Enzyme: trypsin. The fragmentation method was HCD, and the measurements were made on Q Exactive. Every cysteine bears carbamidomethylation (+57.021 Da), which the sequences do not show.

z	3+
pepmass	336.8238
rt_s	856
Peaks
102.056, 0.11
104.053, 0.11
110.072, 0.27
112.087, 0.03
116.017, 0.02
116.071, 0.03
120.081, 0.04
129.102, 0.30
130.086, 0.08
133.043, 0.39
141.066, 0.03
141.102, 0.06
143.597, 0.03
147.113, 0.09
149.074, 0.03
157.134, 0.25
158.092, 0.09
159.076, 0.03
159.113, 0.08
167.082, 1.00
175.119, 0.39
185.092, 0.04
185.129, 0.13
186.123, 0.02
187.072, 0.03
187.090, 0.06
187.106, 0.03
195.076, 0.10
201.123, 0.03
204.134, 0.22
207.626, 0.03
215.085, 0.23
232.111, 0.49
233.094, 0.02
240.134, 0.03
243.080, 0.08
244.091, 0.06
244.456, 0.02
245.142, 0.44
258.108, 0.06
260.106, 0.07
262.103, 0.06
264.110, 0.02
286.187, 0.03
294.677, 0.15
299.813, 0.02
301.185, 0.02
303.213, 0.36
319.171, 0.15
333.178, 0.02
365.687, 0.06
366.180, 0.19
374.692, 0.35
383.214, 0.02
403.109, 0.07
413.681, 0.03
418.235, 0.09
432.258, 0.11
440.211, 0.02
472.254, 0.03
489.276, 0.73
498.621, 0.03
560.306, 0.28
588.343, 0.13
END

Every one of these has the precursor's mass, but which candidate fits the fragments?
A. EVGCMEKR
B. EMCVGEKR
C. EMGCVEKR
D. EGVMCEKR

Choice B, EMCVGEKR. A count of matched b and y ions gives 4 for A, 9 for B, 5 for C and 5 for D.

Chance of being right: 99%
Fragment matches:
175.119	y1 +R
303.213	y2 +K
432.258	y3 +E
489.276	y4 +G
245.142	y4(2+)
588.343	y5 +V
294.677	y5(2+)
374.692	y6(2+) +C
440.211	y7(2+) +M
158.092	y1-NH3
286.187	y2-NH3
143.597	y2-NH3(2+)
207.626	y3-H2O(2+)
472.254	y4-NH3
365.687	y6-H2O(2+)
366.180	y6-NH3(2+)
243.080	b2-H2O
403.109	b3-H2O
102.056	a1
233.094	a2
159.076	internal-GE-CO
187.072	internal-GE
232.111	internal-CV-CO
260.106	internal-CV
104.053	imm(M)
112.087	imm(R-NH3)
133.043	imm(C(cam))